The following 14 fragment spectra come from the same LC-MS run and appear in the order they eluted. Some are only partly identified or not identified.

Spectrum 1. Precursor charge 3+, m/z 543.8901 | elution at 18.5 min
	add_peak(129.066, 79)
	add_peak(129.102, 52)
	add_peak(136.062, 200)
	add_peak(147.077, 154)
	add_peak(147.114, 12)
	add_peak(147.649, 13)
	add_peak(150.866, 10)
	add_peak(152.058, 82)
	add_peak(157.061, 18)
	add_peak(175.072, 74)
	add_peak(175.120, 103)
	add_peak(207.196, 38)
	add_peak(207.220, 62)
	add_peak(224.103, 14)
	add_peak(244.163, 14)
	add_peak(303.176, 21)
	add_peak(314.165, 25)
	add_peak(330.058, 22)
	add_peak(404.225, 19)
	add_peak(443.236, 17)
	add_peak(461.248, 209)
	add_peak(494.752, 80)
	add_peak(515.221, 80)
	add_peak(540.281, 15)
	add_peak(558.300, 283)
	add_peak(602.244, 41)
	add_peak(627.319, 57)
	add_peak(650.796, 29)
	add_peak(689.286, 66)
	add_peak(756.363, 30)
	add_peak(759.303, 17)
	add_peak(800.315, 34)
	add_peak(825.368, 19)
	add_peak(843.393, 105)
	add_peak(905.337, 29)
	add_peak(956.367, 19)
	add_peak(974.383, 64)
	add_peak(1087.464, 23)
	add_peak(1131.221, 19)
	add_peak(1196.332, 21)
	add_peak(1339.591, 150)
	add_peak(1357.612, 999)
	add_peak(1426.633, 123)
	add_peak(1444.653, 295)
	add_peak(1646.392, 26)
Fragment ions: 175.120 (y1 +R); 303.176 (y2 +Q); 404.225 (y3 +T); 461.248 (y4 +G); 558.300 (y5 +P); 175.072 (b2 +SS); 689.286 (b7); 443.236 (y4-H2O); 627.319 (y6-H3PO4); 314.165 (y6-H3PO4^2+); 756.363 (y7-H3PO4); 843.393 (y8-H3PO4); 1087.464 (y10-H3PO4); 650.796 (y12-H3PO4^2+); 1357.612 (y13-H3PO4); 1444.653 (y14-H3PO4); 157.061 (b2-H2O); 974.383 (b10-H3PO4); 147.077 (a2)
Sequences that fit:
1. SSGGREDSES[+79.9663]PGTQR | 99%
Mods: phosphorylation on S10
Chemical formula: C58H97N22O31P
Precursor error: +3.5 ppm
Backbone bonds with an ion: 7 of 14
Protein's organism: Mus musculus
Observed mass: 1628.648 Da

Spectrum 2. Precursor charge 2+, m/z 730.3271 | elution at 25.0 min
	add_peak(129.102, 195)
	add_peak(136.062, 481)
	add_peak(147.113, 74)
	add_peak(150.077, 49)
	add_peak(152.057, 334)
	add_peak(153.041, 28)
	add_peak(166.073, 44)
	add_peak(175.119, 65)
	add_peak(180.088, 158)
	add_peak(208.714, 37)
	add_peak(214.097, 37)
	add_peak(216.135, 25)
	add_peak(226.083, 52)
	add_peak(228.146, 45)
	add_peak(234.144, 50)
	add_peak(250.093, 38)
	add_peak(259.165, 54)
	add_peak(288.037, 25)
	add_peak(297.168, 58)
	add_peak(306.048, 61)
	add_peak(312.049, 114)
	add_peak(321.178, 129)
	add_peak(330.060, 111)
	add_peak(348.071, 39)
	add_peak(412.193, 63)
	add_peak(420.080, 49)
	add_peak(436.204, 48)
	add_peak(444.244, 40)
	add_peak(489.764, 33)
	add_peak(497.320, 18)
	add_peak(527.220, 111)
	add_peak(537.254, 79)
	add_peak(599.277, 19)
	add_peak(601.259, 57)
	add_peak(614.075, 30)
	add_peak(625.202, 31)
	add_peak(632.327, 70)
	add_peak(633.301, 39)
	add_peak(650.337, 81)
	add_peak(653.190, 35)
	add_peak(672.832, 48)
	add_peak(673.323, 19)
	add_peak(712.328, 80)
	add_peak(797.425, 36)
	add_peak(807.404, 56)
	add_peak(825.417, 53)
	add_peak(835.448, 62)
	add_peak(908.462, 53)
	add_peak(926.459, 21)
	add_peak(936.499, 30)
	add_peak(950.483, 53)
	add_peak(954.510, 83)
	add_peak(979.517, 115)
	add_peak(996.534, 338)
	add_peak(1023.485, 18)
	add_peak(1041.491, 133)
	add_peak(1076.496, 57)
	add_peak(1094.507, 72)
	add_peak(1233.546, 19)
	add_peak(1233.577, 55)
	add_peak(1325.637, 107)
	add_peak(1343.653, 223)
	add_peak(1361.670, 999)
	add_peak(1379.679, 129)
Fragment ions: 147.113 (y1 +K); 234.144 (y2 +S); 321.178 (y3 +S); 436.204 (y4 +D); 537.254 (y5 +T); 650.337 (y6 +L); 835.448 (y8 +GK); 950.483 (y9 +D); 228.146 (b2 +RA); 625.202 (b5 +S[+79.9663]DD); 129.102 (y1-H2O); 216.135 (y2-H2O); 632.327 (y6-H2O); 633.301 (y6-NH3); 297.168 (b3-H3PO4); 412.193 (b4-H3PO4); 527.220 (b5-H3PO4); 712.328 (b7-H3PO4); 825.417 (b8-H3PO4); 926.459 (b9-H3PO4); 1041.491 (b10-H3PO4)
Sequences that fit:
1. RAS[+79.9663]DDGKLTDSSK | 99%
Mods: phosphorylation on S3
Chemical formula: C54H95N18O27P
Precursor error: +3.1 ppm
Backbone bonds with an ion: 9 of 12
Protein's organism: Mus musculus
Observed mass: 1458.640 Da

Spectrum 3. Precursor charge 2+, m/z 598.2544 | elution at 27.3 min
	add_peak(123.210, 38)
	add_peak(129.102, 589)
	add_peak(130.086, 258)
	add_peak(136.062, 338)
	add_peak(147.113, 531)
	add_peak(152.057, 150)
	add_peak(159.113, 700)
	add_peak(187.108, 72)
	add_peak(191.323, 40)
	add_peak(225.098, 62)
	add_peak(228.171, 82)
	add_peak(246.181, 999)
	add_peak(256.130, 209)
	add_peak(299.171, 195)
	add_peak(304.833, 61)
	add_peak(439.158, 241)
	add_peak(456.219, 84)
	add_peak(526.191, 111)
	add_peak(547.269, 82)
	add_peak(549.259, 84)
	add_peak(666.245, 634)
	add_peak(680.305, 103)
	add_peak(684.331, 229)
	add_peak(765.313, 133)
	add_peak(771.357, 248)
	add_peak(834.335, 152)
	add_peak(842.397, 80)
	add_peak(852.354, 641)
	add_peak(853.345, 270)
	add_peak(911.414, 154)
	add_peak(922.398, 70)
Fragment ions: 147.113 (y1 +K); 246.181 (y2 +V); 547.269 (y5 +EGD); 684.331 (y6 +H); 771.357 (y7 +S); 842.397 (y8 +A); 187.108 (b2 +SV); 129.102 (y1-H2O); 130.086 (y1-NH3); 228.171 (y2-H2O); 911.414 (y9-H3PO4); 456.219 (y9-H3PO4^2+); 256.130 (b3-H3PO4); 680.305 (b7-H3PO4); 852.354 (b9-H3PO4); 159.113 (a2); 549.259 (parent-H3PO4^2+); 225.098 (int(SH)); 439.158 (int(HEGD))
Sequences that fit:
1. SVS[+79.9663]ASHEGDVK | 98%
Mods: phosphorylation on S3
Chemical formula: C45H75N14O22P
Precursor error: +2.0 ppm
Backbone bonds with an ion: 7 of 10
Protein's organism: Mus musculus
Observed mass: 1194.494 Da

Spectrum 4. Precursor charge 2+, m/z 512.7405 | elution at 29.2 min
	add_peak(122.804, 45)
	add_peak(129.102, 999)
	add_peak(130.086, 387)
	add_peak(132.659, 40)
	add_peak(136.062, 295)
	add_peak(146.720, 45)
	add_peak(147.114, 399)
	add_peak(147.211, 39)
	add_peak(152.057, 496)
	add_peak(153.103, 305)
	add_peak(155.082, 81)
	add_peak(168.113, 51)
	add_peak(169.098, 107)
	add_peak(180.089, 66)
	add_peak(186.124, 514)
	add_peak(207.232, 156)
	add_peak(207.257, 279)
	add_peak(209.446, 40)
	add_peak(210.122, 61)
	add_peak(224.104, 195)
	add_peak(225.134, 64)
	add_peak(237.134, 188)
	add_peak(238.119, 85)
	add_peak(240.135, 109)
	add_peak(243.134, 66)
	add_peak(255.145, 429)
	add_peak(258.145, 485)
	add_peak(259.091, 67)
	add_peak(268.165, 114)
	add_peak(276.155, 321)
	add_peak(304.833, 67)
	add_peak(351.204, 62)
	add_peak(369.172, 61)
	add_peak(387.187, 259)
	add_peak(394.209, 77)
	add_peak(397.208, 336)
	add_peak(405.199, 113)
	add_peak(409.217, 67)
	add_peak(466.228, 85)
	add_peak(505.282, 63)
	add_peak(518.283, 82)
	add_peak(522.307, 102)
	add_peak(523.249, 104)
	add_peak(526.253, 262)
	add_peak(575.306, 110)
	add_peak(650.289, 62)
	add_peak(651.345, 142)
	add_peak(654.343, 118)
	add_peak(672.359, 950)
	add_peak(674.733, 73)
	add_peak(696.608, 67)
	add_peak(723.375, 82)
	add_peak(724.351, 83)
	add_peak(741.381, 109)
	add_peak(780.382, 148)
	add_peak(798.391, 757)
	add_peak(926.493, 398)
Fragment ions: 147.114 (y1 +K); 276.155 (y2 +E); 405.199 (y3 +E); 518.283 (y4 +L); 575.306 (y5 +G); 672.359 (y6 +P); 186.124 (b2 +KG); 129.102 (y1-H2O); 130.086 (y1-NH3); 258.145 (y2-H2O); 387.187 (y3-H2O); 654.343 (y6-H2O); 741.381 (y7-H3PO4); 168.113 (b2-H2O); 169.098 (b2-NH3); 255.145 (b3-H3PO4); 409.217 (b5-H3PO4); 522.307 (b6-H3PO4); 651.345 (b7-H3PO4); 155.082 (int(PG)); 243.134 (int(LE)); 259.091 (int(EE)); 268.165 (int(PGL)); 397.208 (int(PGLE)); 526.253 (int(PGLEE))
Sequences that fit:
1. KGS[+79.9663]PGLEEK | 99%
Mods: phosphorylation on S3
Chemical formula: C40H70N11O18P
Precursor error: +2.6 ppm
Backbone bonds with an ion: 7 of 8
Protein's organism: Mus musculus
Observed mass: 1023.466 Da

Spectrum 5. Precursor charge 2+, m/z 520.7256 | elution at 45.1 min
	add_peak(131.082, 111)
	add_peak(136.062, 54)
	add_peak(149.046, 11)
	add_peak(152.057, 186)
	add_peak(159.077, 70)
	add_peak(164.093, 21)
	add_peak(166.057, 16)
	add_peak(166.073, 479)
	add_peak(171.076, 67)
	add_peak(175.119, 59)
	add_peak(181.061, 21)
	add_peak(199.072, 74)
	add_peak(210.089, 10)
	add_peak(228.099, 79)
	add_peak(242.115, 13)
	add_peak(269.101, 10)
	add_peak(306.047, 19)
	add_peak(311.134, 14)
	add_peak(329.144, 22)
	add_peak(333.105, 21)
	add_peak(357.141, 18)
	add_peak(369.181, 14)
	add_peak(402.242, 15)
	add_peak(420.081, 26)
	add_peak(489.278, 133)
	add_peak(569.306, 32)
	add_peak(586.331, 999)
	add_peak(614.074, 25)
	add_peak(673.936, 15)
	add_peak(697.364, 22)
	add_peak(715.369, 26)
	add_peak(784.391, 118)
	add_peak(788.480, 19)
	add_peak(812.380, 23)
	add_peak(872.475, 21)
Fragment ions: 175.119 (y1 +R); 402.242 (y3 +LN); 489.278 (y4 +S); 586.331 (y5 +P); 715.369 (y6 +E); 159.077 (b2 +SA); 569.306 (y5-NH3); 697.364 (y6-H2O); 784.391 (y7-H3PO4); 228.099 (b3-H3PO4); 357.141 (b4-H3PO4); 131.082 (a2)
Sequences that fit:
1. SAS[+79.9663]EPSLNR | 98%
Mods: phosphorylation on S3
Chemical formula: C38H66N13O19P
Precursor error: +3.0 ppm
Backbone bonds with an ion: 6 of 8
Protein's organism: Mus musculus
Observed mass: 1039.437 Da

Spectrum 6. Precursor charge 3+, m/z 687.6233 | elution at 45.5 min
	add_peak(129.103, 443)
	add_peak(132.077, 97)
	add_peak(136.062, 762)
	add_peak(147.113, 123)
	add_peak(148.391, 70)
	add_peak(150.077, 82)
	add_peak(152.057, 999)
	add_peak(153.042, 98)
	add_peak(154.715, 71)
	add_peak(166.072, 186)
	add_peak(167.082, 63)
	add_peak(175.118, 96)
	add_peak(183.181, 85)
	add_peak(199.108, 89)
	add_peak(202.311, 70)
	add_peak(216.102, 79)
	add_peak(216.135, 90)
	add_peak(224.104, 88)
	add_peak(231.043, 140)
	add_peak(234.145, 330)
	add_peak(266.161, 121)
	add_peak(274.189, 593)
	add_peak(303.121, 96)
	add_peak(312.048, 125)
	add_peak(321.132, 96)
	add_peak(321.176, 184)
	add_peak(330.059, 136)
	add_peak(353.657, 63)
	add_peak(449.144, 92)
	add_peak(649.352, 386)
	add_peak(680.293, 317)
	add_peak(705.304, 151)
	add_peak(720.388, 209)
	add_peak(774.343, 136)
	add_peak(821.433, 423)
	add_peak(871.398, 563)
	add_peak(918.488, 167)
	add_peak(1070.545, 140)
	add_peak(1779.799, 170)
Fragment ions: 147.113 (y1 +K); 234.145 (y2 +S); 321.176 (y3 +S); 649.352 (y6 +TNI); 720.388 (y7 +A); 821.433 (y8 +T); 918.488 (y9 +P); 129.103 (y1-H2O); 216.135 (y2-H2O); 680.293 (b6-H3PO4)
Sequences that fit:
1. NC[+57.0215]HKS[+79.9663]APTS[+79.9663]PTATNISSK | 55%
2. NC[+57.0215]HKS[+79.9663]APT[+79.9663]SPTATNISSK | 20%
3. NC[+57.0215]HKSAPT[+79.9663]S[+79.9663]PTATNISSK | 10%
The doubt is over which residue is modified.
Protein's organism: Mus musculus
Observed mass: 2059.848 Da

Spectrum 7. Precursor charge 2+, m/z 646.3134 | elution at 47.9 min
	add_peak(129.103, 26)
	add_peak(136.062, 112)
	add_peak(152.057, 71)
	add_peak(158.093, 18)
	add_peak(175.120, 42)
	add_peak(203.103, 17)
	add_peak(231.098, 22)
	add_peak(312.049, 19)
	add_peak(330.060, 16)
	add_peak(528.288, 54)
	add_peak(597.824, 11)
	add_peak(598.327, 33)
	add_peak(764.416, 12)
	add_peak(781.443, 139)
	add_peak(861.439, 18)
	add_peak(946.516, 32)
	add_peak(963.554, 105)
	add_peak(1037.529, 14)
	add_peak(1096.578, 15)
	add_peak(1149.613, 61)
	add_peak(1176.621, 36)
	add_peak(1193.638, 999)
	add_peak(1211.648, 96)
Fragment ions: 175.120 (y1 +R); 528.288 (y6); 781.443 (y8 +PR); 231.098 (b2 +TE); 158.093 (y1-NH3); 764.416 (y8-NH3); 963.554 (y10-H3PO4); 203.103 (a2)
Sequences that fit:
1. TELS[+79.9663]PRPGAAGR | 90%
Mods: phosphorylation on S4
Chemical formula: C50H87N18O20P
Precursor error: +3.2 ppm
Backbone bonds with an ion: 4 of 11
Protein's organism: Mus musculus
Observed mass: 1290.612 Da

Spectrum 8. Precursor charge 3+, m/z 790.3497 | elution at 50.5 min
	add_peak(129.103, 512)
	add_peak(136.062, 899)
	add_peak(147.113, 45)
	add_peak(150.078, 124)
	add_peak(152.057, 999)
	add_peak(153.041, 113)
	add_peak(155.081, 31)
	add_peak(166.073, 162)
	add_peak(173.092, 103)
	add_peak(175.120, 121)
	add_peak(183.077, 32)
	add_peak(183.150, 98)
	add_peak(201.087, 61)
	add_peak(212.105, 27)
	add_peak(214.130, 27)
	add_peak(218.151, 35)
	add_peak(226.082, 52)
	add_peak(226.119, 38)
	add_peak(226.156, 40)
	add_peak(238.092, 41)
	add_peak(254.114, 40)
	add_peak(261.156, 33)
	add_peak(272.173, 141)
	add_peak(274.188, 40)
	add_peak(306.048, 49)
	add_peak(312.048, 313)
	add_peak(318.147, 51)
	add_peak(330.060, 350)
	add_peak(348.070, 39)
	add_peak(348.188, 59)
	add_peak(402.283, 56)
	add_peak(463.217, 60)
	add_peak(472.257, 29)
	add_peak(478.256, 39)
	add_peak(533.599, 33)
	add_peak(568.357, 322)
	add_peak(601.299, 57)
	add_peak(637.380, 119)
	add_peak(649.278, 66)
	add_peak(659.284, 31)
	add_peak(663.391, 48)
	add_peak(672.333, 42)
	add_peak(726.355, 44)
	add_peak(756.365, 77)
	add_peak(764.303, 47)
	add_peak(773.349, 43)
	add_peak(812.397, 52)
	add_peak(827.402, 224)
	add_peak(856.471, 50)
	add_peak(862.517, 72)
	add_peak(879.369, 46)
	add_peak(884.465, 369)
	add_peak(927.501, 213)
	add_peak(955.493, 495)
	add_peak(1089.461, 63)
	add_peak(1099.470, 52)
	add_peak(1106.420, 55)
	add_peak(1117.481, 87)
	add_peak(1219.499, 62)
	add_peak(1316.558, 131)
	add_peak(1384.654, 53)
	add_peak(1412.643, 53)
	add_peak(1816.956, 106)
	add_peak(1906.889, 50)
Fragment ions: 147.113 (y1 +K); 261.156 (y2 +N); 348.188 (y3 +S); 463.217 (y4 +D); 649.278 (y6 +AD); 764.303 (y7 +D); 884.465 (b8); 955.493 (b9 +A); 478.256 (b9^2+); 129.103 (y1-H2O); 1106.420 (y11-H3PO4); 1219.499 (y12-H3PO4); 1316.558 (y13-H3PO4); 927.501 (a9)
Sequences that fit:
1. KTARPNSEAPLS[+79.9663]GSEDADDSNK | 50%
2. KTARPNSEAPLSGS[+79.9663]EDADDSNK | 40%
The doubt is over which residue is modified.
Protein's organism: Mus musculus
Observed mass: 2368.027 Da

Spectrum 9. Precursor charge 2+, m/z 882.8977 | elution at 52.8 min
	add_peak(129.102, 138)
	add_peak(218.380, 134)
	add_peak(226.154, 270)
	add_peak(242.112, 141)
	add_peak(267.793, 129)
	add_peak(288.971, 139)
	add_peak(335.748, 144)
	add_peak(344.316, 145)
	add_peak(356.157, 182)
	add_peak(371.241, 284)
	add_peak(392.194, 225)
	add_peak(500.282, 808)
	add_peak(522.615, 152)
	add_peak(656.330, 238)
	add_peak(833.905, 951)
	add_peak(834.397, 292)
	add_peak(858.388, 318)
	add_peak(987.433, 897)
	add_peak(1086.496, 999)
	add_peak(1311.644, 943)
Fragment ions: 371.241 (y3 +PVR); 500.282 (y4 +E); 858.388 (y7 +NED); 987.433 (y8 +E); 1086.496 (y9 +V); 1311.644 (y11 +PK); 656.330 (y11^2+); 242.112 (b3-H3PO4); 356.157 (b4-H3PO4); 833.905 (parent-H3PO4^2+); 226.154 (int(PK))
Sequences that fit:
1. TAS[+79.9663]NPKVENEDEPVR | 60%
2. T[+79.9663]ASNPKVENEDEPVR | 35%
The doubt is over which residue is modified.
Protein's organism: Mus musculus
Observed mass: 1763.781 Da

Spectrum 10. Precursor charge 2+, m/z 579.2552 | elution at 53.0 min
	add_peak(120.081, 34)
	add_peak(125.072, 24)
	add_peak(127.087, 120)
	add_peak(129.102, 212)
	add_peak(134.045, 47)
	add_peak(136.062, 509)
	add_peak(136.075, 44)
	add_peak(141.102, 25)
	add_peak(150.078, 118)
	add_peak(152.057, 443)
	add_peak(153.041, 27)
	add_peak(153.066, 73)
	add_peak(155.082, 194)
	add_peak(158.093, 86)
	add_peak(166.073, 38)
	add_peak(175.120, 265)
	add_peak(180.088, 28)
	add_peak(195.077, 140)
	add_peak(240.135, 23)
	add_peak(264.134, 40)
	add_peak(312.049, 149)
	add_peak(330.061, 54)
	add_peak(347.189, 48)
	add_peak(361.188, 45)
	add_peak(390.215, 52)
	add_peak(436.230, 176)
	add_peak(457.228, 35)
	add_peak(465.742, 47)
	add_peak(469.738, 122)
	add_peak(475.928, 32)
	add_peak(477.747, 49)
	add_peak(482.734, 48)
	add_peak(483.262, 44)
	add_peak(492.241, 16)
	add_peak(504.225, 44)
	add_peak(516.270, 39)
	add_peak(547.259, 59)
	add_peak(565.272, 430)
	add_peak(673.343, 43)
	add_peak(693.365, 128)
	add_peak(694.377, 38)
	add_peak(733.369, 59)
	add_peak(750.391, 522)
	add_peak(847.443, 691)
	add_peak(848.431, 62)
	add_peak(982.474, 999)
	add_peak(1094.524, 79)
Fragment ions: 175.120 (y1 +R); 436.230 (y3 +NF); 565.272 (y4 +E); 693.365 (y5 +K); 347.189 (y5^2+); 750.391 (y6 +G); 847.443 (y7 +P); 158.093 (y1-NH3); 547.259 (y4-H2O); 733.369 (y6-NH3); 465.742 (y8-H3PO4^2+); 120.081 (imm F)
Sequences that fit:
1. [+42.0106]-ST[+79.9663]PGKENFR | 90%
2. [+42.0106]-S[+79.9663]TPGKENFR | 5%
The doubt is over which residue is modified.
Mods: acetylation on the N-terminus and phosphorylation on T2
Chemical formula: C46H73N14O19P
Precursor error: +3.8 ppm
Backbone bonds with an ion: 6 of 8
Protein's organism: Mus musculus
Observed mass: 1156.496 Da

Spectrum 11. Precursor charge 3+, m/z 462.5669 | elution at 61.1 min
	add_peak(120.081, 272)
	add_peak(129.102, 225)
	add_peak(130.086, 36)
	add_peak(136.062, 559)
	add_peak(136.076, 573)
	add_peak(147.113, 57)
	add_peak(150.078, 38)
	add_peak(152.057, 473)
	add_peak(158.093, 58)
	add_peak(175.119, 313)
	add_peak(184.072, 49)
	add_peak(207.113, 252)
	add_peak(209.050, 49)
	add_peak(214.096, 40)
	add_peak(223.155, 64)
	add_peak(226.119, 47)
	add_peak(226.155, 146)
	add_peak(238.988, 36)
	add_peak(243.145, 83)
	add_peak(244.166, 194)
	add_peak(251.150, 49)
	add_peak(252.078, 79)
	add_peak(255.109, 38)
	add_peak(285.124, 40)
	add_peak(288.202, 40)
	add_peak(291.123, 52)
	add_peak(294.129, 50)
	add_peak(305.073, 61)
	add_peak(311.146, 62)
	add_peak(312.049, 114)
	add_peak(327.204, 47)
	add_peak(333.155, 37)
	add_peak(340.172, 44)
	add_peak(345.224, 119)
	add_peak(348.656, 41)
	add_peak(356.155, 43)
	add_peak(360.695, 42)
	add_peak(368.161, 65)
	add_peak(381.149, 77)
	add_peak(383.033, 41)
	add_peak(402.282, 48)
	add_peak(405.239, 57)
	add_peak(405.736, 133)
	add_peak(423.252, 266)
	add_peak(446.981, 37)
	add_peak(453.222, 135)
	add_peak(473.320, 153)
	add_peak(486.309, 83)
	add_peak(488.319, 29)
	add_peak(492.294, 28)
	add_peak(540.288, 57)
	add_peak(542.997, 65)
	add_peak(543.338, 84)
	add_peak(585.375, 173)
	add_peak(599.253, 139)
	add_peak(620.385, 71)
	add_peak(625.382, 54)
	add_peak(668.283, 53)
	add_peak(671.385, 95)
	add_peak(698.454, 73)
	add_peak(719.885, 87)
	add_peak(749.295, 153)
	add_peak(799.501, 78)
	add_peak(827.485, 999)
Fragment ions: 147.113 (y1 +K); 244.166 (y2 +P); 486.309 (y4 +NK); 585.375 (y5 +V); 698.454 (y6 +I); 799.501 (y7 +T); 129.102 (y1-H2O); 130.086 (y1-NH3); 226.155 (y2-H2O); 136.076 (imm Y)
Sequences that fit:
1. AY[+79.9663]GGSATIVNKPK | 55%
2. AYGGS[+79.9663]ATIVNKPK | 45%
The doubt is over which residue is modified.
Protein's organism: Mus musculus
Observed mass: 1384.679 Da

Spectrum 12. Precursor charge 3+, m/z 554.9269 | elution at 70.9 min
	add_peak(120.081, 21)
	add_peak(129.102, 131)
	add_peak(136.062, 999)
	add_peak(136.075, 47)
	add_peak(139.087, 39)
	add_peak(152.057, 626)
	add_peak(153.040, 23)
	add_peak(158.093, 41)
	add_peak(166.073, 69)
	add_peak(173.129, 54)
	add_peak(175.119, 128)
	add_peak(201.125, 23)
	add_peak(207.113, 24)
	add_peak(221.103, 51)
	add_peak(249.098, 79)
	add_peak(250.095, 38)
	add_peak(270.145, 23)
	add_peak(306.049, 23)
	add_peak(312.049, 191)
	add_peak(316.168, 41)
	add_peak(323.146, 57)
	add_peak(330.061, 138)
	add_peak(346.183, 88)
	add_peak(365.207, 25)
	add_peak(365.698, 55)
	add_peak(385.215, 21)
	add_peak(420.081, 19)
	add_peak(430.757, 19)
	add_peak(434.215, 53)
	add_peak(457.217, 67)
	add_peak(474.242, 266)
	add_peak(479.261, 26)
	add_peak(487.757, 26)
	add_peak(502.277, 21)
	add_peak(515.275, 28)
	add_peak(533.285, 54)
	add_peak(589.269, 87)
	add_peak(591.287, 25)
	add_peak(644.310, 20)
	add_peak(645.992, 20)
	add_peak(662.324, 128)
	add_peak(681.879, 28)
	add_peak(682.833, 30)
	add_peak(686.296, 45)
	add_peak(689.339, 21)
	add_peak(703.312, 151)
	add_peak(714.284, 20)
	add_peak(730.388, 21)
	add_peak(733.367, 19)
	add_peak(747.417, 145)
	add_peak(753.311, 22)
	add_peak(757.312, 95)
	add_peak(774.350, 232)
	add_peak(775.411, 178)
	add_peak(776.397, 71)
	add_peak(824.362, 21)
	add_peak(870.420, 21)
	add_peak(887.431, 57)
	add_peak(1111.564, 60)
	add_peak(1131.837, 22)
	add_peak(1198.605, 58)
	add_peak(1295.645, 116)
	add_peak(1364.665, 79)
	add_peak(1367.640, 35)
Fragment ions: 175.119 (y1 +R); 316.168 (y5^2+); 487.757 (y8^2+ +LTE); 1111.564 (y9 +H); 1198.605 (y10 +S); 1295.645 (y11 +P); 201.125 (b2 +SL); 158.093 (y1-NH3); 1364.665 (y12-H3PO4); 682.833 (y12-H3PO4^2+); 270.145 (b3-H3PO4); 591.287 (b6-H3PO4); 173.129 (a2)
Sequences that fit:
1. SLS[+79.9663]PSHLTEDRQGR | 90%
Mods: phosphorylation on S3
Chemical formula: C64H108N23O27P
Precursor error: +4.0 ppm
Backbone bonds with an ion: 7 of 13
Protein's organism: Mus musculus
Observed mass: 1661.759 Da

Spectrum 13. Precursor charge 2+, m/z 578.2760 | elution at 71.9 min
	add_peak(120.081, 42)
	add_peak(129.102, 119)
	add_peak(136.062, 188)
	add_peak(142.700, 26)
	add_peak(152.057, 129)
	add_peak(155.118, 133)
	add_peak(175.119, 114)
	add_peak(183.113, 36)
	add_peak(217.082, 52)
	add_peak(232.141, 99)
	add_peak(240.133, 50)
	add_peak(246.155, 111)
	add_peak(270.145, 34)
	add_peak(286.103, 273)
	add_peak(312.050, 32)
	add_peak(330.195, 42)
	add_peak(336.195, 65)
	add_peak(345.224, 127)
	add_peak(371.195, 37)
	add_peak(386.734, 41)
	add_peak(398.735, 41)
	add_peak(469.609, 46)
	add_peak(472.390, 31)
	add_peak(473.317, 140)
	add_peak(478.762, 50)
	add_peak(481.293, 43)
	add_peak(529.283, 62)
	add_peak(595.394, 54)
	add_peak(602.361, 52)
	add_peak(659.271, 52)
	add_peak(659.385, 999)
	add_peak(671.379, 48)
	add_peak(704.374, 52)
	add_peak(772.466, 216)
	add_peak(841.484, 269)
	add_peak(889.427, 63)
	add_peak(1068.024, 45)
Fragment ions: 175.119 (y1 +R); 232.141 (y2 +G); 345.224 (y3 +L); 473.317 (y4 +K); 602.361 (y5 +E); 659.385 (y6 +G); 330.195 (y6^2+); 772.466 (y7 +I); 386.734 (y7^2+); 217.082 (b2 +TD); 841.484 (y8-H3PO4); 478.762 (y9-H3PO4^2+); 286.103 (b3-H3PO4); 529.283 (parent-H3PO4^2+)
Sequences that fit:
1. TDS[+79.9663]IGEKLGR | 99%
Mods: phosphorylation on S3
Chemical formula: C44H79N14O20P
Precursor error: +3.6 ppm
Backbone bonds with an ion: 8 of 9
Protein's organism: Mus musculus
Observed mass: 1154.537 Da

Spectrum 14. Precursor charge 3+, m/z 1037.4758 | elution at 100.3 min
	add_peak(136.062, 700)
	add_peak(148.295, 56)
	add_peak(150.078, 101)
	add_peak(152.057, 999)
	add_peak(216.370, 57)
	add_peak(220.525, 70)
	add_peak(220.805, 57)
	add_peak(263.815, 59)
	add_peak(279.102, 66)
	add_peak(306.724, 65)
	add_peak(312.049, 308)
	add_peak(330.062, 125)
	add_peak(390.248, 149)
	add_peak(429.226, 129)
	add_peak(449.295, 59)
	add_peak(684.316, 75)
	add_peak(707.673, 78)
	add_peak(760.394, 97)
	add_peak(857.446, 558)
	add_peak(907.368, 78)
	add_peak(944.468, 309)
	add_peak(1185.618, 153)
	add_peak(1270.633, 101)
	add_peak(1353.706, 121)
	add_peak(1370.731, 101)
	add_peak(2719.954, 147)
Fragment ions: 390.248 (y3 +SKR); 760.394 (y7); 857.446 (y8 +P); 429.226 (y8^2+); 944.468 (y9 +S); 1185.618 (y12 +GAL); 1353.706 (y14 +PA)
Sequences that fit:
1. TSTYDNVPTS[+79.9663]PQSQGNPAGALSPPASDSKR | 30%
2. TSTYDNVPTSPQS[+79.9663]QGNPAGALSPPASDSKR | 10%
3. TS[+79.9663]TYDNVPTSPQSQGNPAGALSPPASDSKR | 5%
4. TSTYDNVPT[+79.9663]SPQSQGNPAGALSPPASDSKR | 5%
5. something else | 50%
The doubt is over which residue is modified.
Observed mass: 3109.406 Da

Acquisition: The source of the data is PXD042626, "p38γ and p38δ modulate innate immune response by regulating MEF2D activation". Sample origin: Mus musculus. The study asks which substrates the alternative p38 kinases p38γ and p38δ phosphorylate in LPS-stimulated macrophages, using mice expressing kinase-inactive p38γ and lacking p38δ (KIKO), double knockout mice and wild type. Peritoneal macrophages, unstimulated or LPS-stimulated, were compared by phosphoproteomics in triplicate. Peritoneal macrophage lysate (0.5 mg) reduced with TCEP, alkylated with chloroacetamide, trypsin digested; TiO2 phosphopeptide enrichment, HLB desalting; nano reversed-phase LC 240-min gradient, Q Exactive, top-12 data-dependent HCD; PEAKS search. Enzyme: trypsin. Recorded on Q Exactive HF.